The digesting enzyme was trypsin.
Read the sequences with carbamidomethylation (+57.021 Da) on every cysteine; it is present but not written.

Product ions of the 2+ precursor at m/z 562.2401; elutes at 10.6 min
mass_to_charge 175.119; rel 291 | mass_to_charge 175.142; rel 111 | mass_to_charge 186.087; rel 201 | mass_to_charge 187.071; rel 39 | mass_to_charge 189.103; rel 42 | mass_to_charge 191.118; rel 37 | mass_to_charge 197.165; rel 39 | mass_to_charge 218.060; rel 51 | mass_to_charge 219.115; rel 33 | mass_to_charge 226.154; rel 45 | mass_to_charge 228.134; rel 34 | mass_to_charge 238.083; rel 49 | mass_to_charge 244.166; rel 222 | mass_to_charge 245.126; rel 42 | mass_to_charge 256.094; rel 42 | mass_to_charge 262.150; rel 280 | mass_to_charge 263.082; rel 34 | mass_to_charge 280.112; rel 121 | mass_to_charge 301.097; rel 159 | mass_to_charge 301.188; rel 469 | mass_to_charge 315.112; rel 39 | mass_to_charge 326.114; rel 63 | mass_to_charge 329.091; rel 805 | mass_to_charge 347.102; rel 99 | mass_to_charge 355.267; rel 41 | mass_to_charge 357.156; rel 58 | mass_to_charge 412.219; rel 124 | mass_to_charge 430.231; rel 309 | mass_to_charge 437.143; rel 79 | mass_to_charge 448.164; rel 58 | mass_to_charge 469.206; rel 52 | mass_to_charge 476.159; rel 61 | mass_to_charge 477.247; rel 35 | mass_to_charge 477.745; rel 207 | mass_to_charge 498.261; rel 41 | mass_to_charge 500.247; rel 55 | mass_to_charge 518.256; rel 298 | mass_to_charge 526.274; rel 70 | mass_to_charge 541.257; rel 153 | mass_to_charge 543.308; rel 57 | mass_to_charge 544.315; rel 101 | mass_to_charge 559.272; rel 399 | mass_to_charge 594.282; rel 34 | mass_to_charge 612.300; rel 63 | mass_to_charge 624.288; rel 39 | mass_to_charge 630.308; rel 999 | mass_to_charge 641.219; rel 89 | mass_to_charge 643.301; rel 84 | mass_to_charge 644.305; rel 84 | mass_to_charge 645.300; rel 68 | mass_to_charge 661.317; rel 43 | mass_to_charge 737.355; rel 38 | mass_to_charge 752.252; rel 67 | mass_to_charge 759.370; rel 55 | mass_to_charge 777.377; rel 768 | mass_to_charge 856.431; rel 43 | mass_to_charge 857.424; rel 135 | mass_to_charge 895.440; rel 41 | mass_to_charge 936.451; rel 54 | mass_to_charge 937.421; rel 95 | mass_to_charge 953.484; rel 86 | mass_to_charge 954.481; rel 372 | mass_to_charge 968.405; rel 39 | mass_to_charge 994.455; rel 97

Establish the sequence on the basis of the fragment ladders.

The uncharged mass of the precursor at m/z 562.2401 (2+) is 1122.466 Da.

From a start of water plus a proton (19.018), the y ions read from the C-terminal end:
y2 244.166: +225.148 = a gap that fits K + P (order open)
y3 301.188: +57.022 = G
y4 430.231: +129.043 = E
y5 559.272: +129.041 = E
y6 630.308: +71.036 = A
y7 777.377: +147.069 = F
The whole peptide (MH+) lies 346.10 above the last y ion, matching a gap that fits C(+57.02) + W (order open)

In the b series, reading runs from the N-terminus and begins at a proton (1.007):
b(n) 187.071: +186.064 = a gap that fits W, or A + D, or E + G (order open)
b(n) 347.102: +160.031 = C(+57.02)

So far the sequence reads {186.064}CFAEEG{225.148}, with masses in place of the unread parts.

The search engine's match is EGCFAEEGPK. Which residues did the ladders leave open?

EG weighs 186.064, for the gap of 186.064.
PK weighs 225.148, for the gap of 225.148.
Whole peptide: calculated 1122.465 Da, measured 1122.466.

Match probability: 99%
Marked peaks:
- 244.166: y_2
- 301.188: y_3
- 430.231: y_4
- 559.272: y_5
- 630.308: y_6
- 777.377: y_7
- 469.206: y_8++
- 187.071: b_2
- 347.102: b_3
- 226.154: y_2-H2O
- 412.219: y_4-H2O
- 541.257: y_5-H2O
- 612.300: y_6-H2O
- 759.370: y_7-H2O
- 329.091: b_3-H2O
- 476.159: b_4-H2O
- 191.118: int FA-CO
- 218.060: int GC
- 219.115: int FA